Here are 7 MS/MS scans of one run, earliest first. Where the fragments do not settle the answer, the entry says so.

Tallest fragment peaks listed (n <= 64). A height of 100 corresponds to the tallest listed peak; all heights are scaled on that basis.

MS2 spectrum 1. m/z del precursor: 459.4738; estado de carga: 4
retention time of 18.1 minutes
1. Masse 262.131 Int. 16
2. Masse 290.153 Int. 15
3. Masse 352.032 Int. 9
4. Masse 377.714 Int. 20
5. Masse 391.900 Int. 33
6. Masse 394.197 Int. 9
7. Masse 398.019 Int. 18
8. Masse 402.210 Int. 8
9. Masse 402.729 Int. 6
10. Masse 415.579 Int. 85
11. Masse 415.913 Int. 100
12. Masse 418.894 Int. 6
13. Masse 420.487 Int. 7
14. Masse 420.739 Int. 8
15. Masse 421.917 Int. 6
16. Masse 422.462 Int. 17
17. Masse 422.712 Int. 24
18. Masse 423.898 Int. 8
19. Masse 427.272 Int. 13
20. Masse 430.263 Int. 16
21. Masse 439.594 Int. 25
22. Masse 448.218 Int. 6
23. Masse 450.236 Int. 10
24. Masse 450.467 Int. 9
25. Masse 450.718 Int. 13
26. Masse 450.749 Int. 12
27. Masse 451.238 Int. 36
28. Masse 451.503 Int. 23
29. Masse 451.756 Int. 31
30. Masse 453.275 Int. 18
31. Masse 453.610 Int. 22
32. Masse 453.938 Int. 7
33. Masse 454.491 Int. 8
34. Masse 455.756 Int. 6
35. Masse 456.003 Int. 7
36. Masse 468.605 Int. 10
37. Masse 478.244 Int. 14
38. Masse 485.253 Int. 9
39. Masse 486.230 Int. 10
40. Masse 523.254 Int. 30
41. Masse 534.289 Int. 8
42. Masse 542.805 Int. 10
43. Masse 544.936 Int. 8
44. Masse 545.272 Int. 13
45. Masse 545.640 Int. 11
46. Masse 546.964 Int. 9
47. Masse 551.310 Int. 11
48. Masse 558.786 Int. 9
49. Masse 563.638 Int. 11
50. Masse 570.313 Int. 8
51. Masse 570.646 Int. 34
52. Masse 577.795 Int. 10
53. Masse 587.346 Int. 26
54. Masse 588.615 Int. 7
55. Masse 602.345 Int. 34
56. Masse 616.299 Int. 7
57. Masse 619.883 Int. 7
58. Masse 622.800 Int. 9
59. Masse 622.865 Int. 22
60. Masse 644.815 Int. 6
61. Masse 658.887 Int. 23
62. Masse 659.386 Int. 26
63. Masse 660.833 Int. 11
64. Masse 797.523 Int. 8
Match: AMRSTGDFSKQSTKQY (prob. 90%)
Neutral mass: 1833.866 Da | Order taken from the database: R3-T5, S9-Y16
Identified fragments:
- y(8)++, 485.253
- y(14)+++, 544.936
- y(14)+++ isotope, 545.272
- y(9)++, 558.786
- y(15)+++, 588.615
- y(10)++, 616.299
- y(11)++, 644.815

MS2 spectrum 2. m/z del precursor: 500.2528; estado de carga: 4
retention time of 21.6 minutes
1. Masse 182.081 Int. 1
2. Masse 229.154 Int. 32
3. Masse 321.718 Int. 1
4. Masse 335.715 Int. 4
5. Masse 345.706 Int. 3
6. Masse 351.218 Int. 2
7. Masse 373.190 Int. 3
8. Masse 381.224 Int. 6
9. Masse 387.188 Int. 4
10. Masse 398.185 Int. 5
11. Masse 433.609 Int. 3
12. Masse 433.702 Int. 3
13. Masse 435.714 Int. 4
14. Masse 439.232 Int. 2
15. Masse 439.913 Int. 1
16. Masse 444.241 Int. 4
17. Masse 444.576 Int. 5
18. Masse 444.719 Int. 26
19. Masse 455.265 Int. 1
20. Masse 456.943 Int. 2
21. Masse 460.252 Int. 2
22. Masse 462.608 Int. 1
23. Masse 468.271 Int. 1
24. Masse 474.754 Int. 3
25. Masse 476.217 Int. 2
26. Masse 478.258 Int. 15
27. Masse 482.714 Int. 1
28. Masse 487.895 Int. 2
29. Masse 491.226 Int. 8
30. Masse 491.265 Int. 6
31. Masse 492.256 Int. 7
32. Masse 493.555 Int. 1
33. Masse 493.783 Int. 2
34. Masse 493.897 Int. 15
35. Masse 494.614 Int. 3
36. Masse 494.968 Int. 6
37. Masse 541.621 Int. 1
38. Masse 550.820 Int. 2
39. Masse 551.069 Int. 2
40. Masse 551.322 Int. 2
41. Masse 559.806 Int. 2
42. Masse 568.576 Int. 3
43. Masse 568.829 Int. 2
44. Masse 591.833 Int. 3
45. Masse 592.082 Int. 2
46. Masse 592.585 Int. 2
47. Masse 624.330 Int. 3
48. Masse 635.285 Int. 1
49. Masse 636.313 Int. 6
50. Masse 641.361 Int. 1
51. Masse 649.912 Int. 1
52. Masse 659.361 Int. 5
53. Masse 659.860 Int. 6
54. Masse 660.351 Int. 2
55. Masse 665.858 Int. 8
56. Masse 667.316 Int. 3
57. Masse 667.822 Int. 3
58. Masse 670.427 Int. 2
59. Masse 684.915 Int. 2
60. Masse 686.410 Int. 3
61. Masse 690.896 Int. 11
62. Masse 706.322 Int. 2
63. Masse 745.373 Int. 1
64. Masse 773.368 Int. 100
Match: RGHEDGVEAVAASPSGRRF (prob. 90%)
Neutral mass: 1996.982 Da | Order taken from the database: R1-V7, A12-F19
Identified fragments:
- y(8)++, 439.232
- y(9)++, 474.754
- b(9)++, 476.217
- y(11)++, 559.806
- y(12)++, 624.330

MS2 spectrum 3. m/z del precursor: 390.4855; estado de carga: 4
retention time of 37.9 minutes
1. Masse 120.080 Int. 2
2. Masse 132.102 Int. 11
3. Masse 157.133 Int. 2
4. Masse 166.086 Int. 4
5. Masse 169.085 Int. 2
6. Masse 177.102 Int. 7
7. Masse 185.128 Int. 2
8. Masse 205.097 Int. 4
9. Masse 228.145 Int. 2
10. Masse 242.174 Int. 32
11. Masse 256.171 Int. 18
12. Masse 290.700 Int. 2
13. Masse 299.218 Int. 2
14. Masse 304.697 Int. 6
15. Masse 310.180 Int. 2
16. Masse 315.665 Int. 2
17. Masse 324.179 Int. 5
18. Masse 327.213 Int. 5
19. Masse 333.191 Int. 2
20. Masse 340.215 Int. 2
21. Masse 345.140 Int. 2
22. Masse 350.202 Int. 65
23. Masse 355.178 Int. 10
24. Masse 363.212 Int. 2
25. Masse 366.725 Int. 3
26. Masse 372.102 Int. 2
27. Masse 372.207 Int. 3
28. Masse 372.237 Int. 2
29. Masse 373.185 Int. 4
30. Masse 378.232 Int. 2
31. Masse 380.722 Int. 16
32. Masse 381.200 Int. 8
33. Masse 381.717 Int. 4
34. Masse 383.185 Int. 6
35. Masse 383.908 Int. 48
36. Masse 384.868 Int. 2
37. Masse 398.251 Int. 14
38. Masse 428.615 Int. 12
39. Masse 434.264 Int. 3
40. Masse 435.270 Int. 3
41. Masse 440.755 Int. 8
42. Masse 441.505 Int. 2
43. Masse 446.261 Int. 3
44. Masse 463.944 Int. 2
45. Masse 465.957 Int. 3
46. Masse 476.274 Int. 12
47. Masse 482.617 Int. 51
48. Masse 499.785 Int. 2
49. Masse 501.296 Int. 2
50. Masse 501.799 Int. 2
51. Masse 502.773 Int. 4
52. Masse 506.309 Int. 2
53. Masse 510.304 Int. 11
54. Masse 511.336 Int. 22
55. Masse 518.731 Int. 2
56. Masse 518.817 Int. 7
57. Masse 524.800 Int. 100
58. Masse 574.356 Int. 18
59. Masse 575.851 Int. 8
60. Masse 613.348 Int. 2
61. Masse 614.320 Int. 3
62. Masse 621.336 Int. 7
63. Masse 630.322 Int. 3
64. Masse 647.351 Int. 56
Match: IGRIAPAVRPAFKY (prob. 90%)
Neutral mass: 1557.913 Da | Order taken from the database: G2-R3, I4-A5, V8-Y14
Identified fragments:
- immonium F, 120.080
- IA-CO internal, 157.133
- IA internal, 185.128
- b(5)++, 256.171
- a(3)+, 299.218
- b(6)++, 304.697
- b(3)+, 327.213
- b(7)++, 340.215
- y(9)+++, 350.202
- GRIA internal, 398.251
- y(7)++, 440.755
- y(8)++, 476.274
- y(13)+++, 482.617
- b(5)+, 511.336
- y(9)++, 524.800

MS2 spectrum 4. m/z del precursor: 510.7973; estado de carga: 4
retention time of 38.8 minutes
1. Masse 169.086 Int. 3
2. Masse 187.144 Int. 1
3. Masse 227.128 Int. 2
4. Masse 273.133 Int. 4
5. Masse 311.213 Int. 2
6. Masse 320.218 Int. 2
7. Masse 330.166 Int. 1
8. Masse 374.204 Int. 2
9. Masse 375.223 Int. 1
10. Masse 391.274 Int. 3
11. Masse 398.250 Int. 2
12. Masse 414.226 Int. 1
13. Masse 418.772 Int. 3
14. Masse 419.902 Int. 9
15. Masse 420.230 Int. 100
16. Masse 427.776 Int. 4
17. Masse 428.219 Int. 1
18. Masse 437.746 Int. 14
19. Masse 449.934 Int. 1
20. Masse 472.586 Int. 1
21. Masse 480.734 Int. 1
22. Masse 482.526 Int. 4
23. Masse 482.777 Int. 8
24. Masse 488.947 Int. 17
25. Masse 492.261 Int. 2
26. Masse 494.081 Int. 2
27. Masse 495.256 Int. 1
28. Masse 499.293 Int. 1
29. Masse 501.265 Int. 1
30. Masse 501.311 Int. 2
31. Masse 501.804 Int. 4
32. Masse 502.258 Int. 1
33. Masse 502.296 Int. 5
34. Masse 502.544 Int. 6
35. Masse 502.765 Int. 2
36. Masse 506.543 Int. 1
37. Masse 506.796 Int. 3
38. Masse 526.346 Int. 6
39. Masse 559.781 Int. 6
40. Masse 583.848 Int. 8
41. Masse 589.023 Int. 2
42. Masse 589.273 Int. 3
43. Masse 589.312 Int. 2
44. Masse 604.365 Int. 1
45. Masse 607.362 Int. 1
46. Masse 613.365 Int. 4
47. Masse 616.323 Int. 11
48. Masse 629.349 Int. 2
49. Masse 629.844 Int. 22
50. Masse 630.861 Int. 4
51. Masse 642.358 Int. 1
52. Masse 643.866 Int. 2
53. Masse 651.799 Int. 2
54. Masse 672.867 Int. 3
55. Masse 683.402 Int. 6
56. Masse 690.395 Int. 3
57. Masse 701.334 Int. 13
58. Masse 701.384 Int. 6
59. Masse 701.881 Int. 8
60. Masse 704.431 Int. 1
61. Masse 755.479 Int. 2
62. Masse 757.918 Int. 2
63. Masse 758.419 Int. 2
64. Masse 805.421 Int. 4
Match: GRAIKLGIIEDTTNRNRL (prob. 90%)
Neutral mass: 2039.160 Da | Order taken from the database: G1-I4, T12-L18
Identified fragments:
- b(6)-H2O++, 311.213
- b(6)++, 320.218
- b(4)+, 398.250
- y(7)++, 437.746
- y(8)++, 495.256
- parent-NH3++++, 506.543
- parent-NH3++++ isotope, 506.796
- b(5)+, 526.346
- y(9)++, 559.781
- b(11)++, 583.848
- y(10)++, 616.323
- y(11)++, 672.867
- y(13)++, 757.918
- y(13)++ isotope, 758.419

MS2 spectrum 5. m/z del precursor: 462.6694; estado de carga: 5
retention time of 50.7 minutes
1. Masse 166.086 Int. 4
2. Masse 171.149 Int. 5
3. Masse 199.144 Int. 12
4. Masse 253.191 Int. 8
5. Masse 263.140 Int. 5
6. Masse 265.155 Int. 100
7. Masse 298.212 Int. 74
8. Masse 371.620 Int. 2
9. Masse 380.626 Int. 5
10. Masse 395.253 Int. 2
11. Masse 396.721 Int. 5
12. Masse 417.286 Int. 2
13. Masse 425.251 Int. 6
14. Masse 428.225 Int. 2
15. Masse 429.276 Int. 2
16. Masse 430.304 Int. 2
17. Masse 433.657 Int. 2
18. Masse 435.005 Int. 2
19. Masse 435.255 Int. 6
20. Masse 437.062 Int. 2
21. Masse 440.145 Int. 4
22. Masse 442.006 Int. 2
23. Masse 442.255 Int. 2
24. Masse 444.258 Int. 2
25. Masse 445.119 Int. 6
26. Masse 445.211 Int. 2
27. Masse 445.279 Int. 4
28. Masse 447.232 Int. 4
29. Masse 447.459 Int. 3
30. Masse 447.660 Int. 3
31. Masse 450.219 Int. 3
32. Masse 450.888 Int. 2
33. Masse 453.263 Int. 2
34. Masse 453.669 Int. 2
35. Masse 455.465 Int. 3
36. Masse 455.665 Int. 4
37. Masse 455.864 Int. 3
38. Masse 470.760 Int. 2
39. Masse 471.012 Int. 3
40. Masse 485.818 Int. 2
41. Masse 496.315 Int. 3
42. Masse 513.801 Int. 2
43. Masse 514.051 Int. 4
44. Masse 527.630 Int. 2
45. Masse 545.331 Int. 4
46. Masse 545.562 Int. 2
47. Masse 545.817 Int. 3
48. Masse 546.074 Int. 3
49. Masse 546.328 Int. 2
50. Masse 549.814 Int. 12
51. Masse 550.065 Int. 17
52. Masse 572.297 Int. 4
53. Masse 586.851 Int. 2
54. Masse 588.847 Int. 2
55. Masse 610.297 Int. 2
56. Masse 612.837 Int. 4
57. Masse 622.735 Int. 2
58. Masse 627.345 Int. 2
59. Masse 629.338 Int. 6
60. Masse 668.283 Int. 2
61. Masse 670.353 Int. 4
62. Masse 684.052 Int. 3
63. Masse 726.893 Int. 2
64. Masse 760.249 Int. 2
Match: [Acetyl]-SKSKPQLREQDLKALDVAKL (prob. 85%) or none of these (prob. 15%)
Neutral mass: 2308.311 Da | Order taken from the database: S1-Q10, A14-L15, V17-A18, K19-L20
Identified fragments:
- y(8)++, 429.276
- y(4)+, 430.304
- b(11)+++, 447.232
- y(9)++, 485.818
- b(13)+++, 527.630
- y(5)+, 545.331
- b(10)++, 612.837
- b(16)+++, 627.345
- b(11)++, 670.353
- b(18)+++, 684.052
- b(12)++, 726.893

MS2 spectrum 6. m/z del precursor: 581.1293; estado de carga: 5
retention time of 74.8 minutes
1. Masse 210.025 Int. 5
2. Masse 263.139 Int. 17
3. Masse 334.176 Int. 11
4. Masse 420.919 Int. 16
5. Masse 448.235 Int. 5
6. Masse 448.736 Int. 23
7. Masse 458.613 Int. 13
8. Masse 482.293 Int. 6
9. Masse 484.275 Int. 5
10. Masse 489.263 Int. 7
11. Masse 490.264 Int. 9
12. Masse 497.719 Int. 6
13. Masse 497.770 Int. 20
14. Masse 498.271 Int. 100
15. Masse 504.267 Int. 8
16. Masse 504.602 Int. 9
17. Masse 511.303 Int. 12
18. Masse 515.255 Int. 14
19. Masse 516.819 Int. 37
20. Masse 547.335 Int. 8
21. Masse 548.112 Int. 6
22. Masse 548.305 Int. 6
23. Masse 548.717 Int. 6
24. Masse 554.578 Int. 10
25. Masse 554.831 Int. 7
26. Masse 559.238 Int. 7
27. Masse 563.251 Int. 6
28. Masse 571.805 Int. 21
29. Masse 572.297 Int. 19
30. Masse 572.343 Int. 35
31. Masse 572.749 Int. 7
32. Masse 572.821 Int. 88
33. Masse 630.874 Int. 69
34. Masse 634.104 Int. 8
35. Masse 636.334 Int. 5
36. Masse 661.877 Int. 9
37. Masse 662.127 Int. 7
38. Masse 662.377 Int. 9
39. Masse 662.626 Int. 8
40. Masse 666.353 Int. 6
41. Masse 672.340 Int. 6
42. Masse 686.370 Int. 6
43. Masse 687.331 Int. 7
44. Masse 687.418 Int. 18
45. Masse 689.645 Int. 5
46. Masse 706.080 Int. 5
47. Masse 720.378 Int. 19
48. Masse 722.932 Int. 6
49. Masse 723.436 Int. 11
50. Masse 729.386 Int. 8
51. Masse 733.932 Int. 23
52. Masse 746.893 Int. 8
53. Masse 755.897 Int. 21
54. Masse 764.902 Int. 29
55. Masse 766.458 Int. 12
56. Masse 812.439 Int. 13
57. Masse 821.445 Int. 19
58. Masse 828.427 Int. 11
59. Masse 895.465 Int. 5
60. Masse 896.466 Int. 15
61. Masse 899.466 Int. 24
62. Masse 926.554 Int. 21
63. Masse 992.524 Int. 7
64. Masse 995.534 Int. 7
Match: [Acetyl]-SKISNDVLRESVSALVEGAKTKPRKF (prob. 90%)
Neutral mass: 2900.610 Da | Order taken from the database: S1-D6, L8-S11, V16-E17, G18-K22, P23-F26
Identified fragments:
- y(11)+++, 420.919
- y(12)+++, 458.613
- y(13)+++, 482.293
- y(14)+++, 511.303
- y(9)++, 516.819
- y(4)+, 547.335
- y(10)-NH3++, 572.821
- y(11)++, 630.874
- b(11)++, 636.334
- b(6)+, 687.331
- y(12)++, 687.418
- y(19)+++, 706.080
- b(13)-H2O++, 720.378
- y(13)++, 722.932
- y(13)++ isotope, 723.436
- b(13)++, 729.386
- b(14)-H2O++, 755.897
- b(14)++, 764.902
- y(14)++, 766.458
- b(15)-H2O++, 812.439
- b(15)++, 821.445

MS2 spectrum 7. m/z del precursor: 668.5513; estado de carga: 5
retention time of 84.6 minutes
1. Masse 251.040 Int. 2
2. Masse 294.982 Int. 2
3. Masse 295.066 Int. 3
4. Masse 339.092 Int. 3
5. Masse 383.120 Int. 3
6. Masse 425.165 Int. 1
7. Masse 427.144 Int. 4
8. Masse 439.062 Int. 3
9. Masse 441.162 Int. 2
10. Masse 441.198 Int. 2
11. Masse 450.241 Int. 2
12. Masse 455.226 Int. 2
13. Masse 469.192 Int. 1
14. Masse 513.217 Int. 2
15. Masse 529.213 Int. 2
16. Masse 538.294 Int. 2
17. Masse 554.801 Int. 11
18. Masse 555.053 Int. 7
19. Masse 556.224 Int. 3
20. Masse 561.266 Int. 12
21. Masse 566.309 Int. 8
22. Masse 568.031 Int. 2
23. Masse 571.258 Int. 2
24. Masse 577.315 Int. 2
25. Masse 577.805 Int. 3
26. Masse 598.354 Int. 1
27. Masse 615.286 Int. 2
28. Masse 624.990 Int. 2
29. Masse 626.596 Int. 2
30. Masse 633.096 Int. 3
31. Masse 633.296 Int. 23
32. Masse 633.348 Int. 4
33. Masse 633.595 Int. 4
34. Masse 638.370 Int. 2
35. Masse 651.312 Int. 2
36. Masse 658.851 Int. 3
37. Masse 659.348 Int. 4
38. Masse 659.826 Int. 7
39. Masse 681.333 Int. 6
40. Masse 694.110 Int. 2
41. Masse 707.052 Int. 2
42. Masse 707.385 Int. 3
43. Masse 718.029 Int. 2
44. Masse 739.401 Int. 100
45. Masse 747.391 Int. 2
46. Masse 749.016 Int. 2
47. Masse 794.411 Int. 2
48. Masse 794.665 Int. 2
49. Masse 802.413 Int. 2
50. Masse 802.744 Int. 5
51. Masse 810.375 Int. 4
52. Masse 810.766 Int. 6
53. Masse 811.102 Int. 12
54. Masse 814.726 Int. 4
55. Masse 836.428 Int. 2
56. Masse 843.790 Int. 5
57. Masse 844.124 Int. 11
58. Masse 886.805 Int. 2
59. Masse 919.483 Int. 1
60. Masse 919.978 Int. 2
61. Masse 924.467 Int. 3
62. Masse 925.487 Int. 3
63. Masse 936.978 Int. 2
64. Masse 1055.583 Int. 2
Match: NQHVIIETNRATERLFPVVPDVEDPRFF (prob. 60%) or none of these (prob. 40%)
Neutral mass: 3337.720 Da
Identified fragments:
- y(7)++, 455.226
- y(9)++, 561.266
- y(4)+, 566.309
- y(5)+, 681.333
- b(18)+++, 707.052
- b(18)+++ isotope, 707.385
- y(6)+, 810.375
- b(21)+++, 810.766
- b(21)+++ isotope, 811.102
- b(22)+++, 843.790
- b(22)+++ isotope, 844.124
- b(23)+++, 886.805

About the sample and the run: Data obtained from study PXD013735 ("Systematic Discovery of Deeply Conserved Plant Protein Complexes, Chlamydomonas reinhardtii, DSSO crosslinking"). The sample was sourced from Chlamydomonas reinhardtii. Conditions of this sample: run type: fraction series; strain: UTEX 90; material: whole-cell native extract; treatment: DSSO crosslinking (0.5 mM, 1 hour); extract: size exclusion chromatography fraction of native extract; fraction: SEC fraction 15. Proteins were digested with chymotrypsin. Fragment spectra were generated by CID and measured on Orbitrap Fusion Lumos.